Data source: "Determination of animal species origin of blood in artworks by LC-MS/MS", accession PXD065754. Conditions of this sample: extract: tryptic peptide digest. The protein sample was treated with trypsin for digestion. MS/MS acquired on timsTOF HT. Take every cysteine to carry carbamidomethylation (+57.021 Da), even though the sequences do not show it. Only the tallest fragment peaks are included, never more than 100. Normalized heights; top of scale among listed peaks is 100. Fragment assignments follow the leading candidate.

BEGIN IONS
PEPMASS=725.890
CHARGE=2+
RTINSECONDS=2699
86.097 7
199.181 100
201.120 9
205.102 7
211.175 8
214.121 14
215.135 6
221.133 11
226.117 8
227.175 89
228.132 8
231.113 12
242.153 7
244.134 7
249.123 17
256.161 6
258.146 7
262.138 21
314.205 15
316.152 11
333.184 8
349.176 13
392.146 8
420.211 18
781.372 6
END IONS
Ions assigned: {"y2": 262.14, "y3": 349.18, "y4": 420.21, "y7": 781.37, "b2": 227.18, "b3": 314.21, "y2-H2O": 244.13, "a2": 199.18, "int VAS": 258.15, "int SLD": 316.15, "immonium L/I": 86.10}
Potential peptides:
1. IISLDKDFVASDK | 99%
Mods: none
Formula: C65H107N15O22
Matched intensity: 70%
Cleavages seen: 6 of 12
Order not shown by the fragments: L4-K6, D7-V9, D12-K13